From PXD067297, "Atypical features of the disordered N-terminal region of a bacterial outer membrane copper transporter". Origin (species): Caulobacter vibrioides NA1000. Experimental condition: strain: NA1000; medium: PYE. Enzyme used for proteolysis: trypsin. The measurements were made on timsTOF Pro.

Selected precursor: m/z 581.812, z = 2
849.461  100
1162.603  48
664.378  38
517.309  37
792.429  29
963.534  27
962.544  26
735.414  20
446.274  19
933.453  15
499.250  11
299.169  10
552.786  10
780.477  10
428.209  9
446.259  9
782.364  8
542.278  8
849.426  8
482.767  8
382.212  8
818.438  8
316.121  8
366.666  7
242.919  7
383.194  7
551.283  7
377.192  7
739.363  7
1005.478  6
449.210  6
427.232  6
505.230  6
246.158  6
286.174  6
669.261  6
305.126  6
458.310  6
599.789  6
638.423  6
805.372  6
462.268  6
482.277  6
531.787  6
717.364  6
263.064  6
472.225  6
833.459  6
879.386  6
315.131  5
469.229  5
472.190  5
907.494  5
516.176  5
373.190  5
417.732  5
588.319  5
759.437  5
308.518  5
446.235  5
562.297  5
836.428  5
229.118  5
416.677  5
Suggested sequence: AELGGAFATVAR (confident, 99%)
PTMs: none | Explained intensity: 45% | Bonds covered: 8 of 11
Peak identities: 246.158 -> y(2) | 286.174 -> a(3) | 299.169 -> internal LGGA | 428.209 -> b(5) | 446.274 -> y(4) | 499.250 -> b(6) | 517.309 -> y(5) | 664.378 -> y(6) | 717.364 -> b(8) | 735.414 -> y(7) | 792.429 -> y(8) | 849.461 -> y(9) | 962.544 -> y(10)